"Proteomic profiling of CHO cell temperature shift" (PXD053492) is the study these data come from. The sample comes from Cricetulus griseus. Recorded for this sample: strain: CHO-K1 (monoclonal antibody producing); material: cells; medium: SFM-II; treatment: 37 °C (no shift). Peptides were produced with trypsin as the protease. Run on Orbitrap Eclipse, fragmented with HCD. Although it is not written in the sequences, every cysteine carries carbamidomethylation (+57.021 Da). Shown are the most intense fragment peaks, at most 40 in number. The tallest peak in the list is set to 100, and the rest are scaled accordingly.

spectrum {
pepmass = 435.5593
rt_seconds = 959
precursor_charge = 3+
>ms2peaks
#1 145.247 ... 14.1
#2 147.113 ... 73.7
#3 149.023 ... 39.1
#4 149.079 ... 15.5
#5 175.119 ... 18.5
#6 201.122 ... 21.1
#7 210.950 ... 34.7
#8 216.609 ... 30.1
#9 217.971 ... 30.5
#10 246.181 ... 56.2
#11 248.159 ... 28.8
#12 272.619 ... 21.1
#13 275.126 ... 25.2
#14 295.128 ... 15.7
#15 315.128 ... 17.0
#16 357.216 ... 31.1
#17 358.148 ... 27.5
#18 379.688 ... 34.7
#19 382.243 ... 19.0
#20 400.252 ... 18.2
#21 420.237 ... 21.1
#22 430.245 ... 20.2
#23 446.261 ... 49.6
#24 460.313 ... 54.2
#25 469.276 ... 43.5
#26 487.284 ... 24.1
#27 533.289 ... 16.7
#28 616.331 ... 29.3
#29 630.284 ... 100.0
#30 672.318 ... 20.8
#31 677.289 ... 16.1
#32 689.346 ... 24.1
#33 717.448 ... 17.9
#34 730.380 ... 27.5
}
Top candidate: KGITSENEAEVK [99%]
Modified residues: none
Elemental formula: C54H93N15O22
Calculated mass: 1303.6620 Da
Error: -4.5 ppm
Backbone bonds with an ion: 7 of 11
Precursor neutral mass: 1303.656 Da
Order not shown by the fragments: K1-T4, A9-E10
Peaks accounted for: [(147.11, "y1"), (246.18, "y2"), (446.26, "y4"), (689.35, "y6"), (400.25, "b4"), (487.28, "b5"), (616.33, "b6"), (730.38, "b7"), (357.22, "y3-H2O"), (672.32, "y6-NH3"), (382.24, "b4-H2O"), (469.28, "b5-H2O"), (315.13, "internal NEA")]